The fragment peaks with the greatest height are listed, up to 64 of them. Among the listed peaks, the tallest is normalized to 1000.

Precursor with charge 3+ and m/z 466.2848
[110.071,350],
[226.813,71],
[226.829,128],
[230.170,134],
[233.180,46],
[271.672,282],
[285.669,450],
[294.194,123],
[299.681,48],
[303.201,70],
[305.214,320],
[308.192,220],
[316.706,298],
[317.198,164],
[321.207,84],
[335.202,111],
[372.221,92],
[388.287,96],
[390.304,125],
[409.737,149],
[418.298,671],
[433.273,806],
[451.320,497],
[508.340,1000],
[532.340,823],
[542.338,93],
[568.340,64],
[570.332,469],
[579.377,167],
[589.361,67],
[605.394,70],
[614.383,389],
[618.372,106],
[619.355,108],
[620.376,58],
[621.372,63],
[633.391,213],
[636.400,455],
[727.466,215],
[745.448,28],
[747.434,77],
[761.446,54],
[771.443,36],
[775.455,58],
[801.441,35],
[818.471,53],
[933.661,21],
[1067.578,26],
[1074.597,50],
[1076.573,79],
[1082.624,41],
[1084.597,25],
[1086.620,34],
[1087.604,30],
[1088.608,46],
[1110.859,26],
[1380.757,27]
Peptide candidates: {"[TMTpro]-LNTQGAGK[TMTpro]": "99%"}
Modified residues: a TMTpro tag on the N-terminus and a TMTpro tag on K8 | Error: -0.4 ppm | Matched intensity: 44% | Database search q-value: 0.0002 | Protein match: Biosynthetic arginine decarboxylase (speA, Q6MQU4) | Protein positions: 228-235 | Observed mass: 1395.833 Da
Annotated peaks:
[110.071,350] "n/a",
[226.813,71] "n/a",
[226.829,128] "n/a",
[230.170,134] "n/a",
[233.180,46] "n/a",
[271.672,282] "n/a",
[285.669,450] "n/a",
[294.194,123] "n/a",
[299.681,48] "n/a",
[303.201,70] "n/a",
[305.214,320] "tag ion",
[308.192,220] "n/a",
[316.706,298] "n/a",
[317.198,164] "n/a",
[321.207,84] "n/a",
[335.202,111] "n/a",
[372.221,92] "n/a",
[388.287,96] "n/a",
[390.304,125] "a1",
[409.737,149] "n/a",
[418.298,671] "b1",
[433.273,806] "n/a",
[451.320,497] "y1",
[508.340,1000] "y2",
[532.340,823] "b2",
[542.338,93] "n/a",
[568.340,64] "n/a",
[570.332,469] "n/a",
[579.377,167] "y3",
[589.361,67] "n/a",
[605.394,70] "a3",
[614.383,389] "n/a",
[618.372,106] "n/a",
[619.355,108] "n/a",
[620.376,58] "n/a",
[621.372,63] "n/a",
[633.391,213] "b3",
[636.400,455] "y4",
[727.466,215] "n/a",
[745.448,28] "n/a",
[747.434,77] "y5-NH3",
[761.446,54] "b4",
[771.443,36] "n/a",
[775.455,58] "n/a",
[801.441,35] "b5-NH3",
[818.471,53] "b5",
[933.661,21] "n/a",
[1067.578,26] "n/a",
[1074.597,50] "n/a",
[1076.573,79] "n/a",
[1082.624,41] "n/a",
[1084.597,25] "n/a",
[1086.620,34] "n/a",
[1087.604,30] "n/a",
[1088.608,46] "n/a",
[1110.859,26] "n/a",
[1380.757,27] "n/a"

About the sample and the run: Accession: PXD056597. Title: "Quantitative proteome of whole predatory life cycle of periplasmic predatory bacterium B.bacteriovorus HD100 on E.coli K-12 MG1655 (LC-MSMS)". The biological source of the sample is Bdellovibrio bacteriovorus HD100. Experimental condition: strain: HD100 and K-12 MG1655; material: cell pellet; genotype: wild type; medium: Ca/HEPES buffer. The proteins underwent trypsin digestion. Analysis was carried out on Orbitrap Fusion Lumos.